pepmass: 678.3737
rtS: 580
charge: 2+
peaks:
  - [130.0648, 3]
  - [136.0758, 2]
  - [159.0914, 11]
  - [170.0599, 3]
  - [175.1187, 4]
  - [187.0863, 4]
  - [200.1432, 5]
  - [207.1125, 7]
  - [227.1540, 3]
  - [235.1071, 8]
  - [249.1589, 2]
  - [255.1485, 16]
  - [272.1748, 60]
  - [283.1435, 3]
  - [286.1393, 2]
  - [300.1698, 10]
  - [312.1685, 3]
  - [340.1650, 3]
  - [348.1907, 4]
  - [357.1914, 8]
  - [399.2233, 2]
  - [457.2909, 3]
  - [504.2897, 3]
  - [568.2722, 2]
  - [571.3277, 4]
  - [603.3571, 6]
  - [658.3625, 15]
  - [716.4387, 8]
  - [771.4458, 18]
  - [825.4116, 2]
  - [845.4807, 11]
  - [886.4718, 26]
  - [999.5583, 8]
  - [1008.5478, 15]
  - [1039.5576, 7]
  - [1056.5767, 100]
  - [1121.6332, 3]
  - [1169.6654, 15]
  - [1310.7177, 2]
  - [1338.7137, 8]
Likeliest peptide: WIGLDLSNGKPR (almost certain, 99%)
Calculated monoisotopic mass: 1354.7357 Da; Precursor mass error: -2.1 ppm; Explained intensity: 70%; Cleavages seen: 10 of 11; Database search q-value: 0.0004
Annotated peaks: 1056.5767: y10, 272.1748: y2, 886.4718: y8, 771.4458: y7, 1169.6654: y11, 658.3625: y6, 159.0914: imm W, 300.1698: b2, 999.5583: y9, 357.1914: b3, 1039.5576: y10-NH3, 571.3277: y5, 175.1187: y1, 457.2909: y4, 286.1393: int GLD, 399.2233: int IGLD

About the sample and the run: Proteolytic enzyme: trypsin. Acquired on Orbitrap Fusion Lumos.